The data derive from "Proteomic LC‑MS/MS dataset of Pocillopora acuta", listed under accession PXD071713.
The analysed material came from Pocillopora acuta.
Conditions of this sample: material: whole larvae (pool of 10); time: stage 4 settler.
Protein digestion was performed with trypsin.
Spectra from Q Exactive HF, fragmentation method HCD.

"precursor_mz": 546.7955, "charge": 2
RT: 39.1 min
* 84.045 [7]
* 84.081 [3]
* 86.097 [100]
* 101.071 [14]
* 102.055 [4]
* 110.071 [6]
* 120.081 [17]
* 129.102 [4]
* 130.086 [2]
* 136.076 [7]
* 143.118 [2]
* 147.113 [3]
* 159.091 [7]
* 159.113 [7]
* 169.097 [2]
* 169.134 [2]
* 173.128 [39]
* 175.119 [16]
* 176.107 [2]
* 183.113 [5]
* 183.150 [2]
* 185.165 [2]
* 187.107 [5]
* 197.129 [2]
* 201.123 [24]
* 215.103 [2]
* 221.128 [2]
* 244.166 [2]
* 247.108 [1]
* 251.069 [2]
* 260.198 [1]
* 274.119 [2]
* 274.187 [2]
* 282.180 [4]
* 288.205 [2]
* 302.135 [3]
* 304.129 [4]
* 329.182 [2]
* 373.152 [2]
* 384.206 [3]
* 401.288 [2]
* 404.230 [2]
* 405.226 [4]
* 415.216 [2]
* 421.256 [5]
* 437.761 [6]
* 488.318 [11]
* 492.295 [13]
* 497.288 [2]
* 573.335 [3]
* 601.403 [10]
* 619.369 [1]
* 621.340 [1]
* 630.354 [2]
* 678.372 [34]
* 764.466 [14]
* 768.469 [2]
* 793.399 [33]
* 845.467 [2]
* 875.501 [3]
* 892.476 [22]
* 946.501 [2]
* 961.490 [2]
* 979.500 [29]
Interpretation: ISVDWAFVR (prob. 99%)
Mods: none
Formula: C52H77N13O13
Precursor error: +0.1 ppm
Explained intensity: 68%
Bond coverage: 8 of 8
Neutral mass: 1091.576 Da
Labelled peaks: [(86.097, "imm L/I"), (120.081, "imm F"), (159.091, "imm W"), (159.113, "internal SV-CO"), (169.097, "internal SV-H2O"), (173.128, "a2"), (175.119, "y1"), (183.113, "b2-H2O"), (187.107, "internal SV"), (201.123, "b2"), (215.103, "internal VD"), (274.187, "y2"), (282.180, "b3-H2O"), (302.135, "internal SVD"), (373.152, "internal DWA"), (404.230, "y3-NH3"), (415.216, "b4"), (421.256, "y3"), (492.295, "y4"), (678.372, "y5"), (793.399, "y6"), (961.490, "y8-H2O"), (979.500, "y8")]